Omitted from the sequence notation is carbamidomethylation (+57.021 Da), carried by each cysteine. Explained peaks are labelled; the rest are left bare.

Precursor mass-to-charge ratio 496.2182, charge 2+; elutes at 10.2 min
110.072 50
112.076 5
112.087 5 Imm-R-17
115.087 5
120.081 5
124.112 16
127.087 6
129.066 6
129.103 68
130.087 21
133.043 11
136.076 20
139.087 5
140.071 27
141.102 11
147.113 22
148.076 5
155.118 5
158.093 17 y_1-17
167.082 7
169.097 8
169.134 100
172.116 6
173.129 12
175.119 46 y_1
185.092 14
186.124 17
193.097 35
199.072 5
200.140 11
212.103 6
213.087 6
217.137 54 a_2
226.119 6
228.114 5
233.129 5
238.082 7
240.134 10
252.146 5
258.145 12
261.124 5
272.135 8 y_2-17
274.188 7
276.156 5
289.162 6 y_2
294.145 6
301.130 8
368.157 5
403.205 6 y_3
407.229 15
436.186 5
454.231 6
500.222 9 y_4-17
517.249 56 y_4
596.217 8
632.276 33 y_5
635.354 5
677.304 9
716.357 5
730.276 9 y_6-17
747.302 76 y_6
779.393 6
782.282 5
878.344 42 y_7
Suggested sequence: IMDDNNNR, 0.99
Modifications: none; Formula: C37H62N14O16S; Theoretical neutral mass: 990.4189 Da; Precursor error: +3.0 ppm; Share of listed intensity explained: 35%; Bonds covered: 7 of 7; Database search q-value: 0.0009

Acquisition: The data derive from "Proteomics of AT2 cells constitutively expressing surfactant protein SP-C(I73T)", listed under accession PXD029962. Source species: Mus musculus. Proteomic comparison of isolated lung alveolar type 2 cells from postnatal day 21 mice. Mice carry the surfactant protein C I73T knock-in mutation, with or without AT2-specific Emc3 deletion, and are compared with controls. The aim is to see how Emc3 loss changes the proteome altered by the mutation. Sample conditions: strain: C57BL/6J; material: isolated lung alveolar type 2 cells; genotype: Sftpc I73T knock-in (I73T/CreERT). Proteins were proteolysed with trypsin. The mass spectrometer used was Q Exactive HF, with HCD as the fragmentation method.